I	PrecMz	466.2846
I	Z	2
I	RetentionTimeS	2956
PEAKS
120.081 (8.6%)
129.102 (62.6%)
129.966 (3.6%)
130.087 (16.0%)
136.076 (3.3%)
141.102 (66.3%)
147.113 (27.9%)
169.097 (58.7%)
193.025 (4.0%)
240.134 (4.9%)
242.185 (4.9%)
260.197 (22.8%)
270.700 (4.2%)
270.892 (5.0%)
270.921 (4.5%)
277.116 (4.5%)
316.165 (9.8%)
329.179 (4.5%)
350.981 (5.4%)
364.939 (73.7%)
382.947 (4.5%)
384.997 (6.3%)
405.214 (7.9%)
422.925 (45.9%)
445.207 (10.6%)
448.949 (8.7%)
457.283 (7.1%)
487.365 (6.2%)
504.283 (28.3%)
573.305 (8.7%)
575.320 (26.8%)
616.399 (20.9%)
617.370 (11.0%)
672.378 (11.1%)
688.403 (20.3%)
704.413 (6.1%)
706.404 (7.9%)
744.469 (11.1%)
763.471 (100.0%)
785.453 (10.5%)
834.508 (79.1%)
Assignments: 120.081 F immonium, 129.102 y1-H2O, 130.087 y1-NH3, 141.102 a2, 147.113 y1, 169.097 b2, 242.185 y2-H2O, 260.197 y2, 277.116 int(FE), 316.165 b3, 405.214 int(FEK), 445.207 b4, 457.283 precursor-H2O 2+, 487.365 y4, 504.283 int(FEKV), 573.305 b5, 616.399 y5, 672.378 b6, 763.471 y6, 785.453 b7, 834.508 y7
Call: PAFEKVLK
Confidence: almost certain
Mods: none
Elemental formula: C45H74N10O11
Calculated mass: 930.5539 Da
Precursor mass error: +0.9 ppm
Intensity explained: 69%
Precursor neutral mass: 930.555 Da
Residues the ladder does not order: none

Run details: Sample from Homo sapiens. The peptide ions were fragmented by HCD.